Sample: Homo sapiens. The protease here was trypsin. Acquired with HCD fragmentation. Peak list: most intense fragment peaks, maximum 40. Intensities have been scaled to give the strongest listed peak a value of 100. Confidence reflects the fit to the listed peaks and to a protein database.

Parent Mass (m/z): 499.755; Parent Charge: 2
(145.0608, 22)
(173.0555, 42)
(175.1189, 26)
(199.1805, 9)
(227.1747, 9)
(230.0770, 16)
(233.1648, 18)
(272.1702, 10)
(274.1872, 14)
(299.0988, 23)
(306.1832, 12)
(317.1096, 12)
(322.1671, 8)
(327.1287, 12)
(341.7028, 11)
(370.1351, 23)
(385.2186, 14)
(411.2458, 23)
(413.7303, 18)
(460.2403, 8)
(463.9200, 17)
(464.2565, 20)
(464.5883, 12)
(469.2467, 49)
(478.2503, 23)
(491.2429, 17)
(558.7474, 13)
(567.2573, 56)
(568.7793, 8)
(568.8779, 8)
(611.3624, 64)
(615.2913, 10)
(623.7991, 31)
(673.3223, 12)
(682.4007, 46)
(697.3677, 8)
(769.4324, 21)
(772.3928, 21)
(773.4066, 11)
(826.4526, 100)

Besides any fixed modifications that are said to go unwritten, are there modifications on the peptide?
Yes, the peptide bears carbamylation on the N-terminus.

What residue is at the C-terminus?
R = arginine.

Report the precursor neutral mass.
Mass (neutral) 997.495 Da, computed as (m/z − 1.00728) × 2.

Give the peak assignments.
145.0608 = a1; 173.0555 = b1; 175.1189 = y1; 230.0770 = b2; 274.1872 = y2; 299.0988 = b3-H2O; 306.1832 = y5²⁺; 317.1096 = b3; 341.7028 = y6²⁺; 370.1351 = b4-H2O; 385.2186 = y7²⁺; 411.2458 = y3; 413.7303 = y8²⁺; 491.2429 = precursor-NH3²⁺; 611.3624 = y5; 682.4007 = y6; 769.4324 = y7; 826.4526 = y8

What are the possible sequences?
[+43.0058]-EGSALSHVR (99%)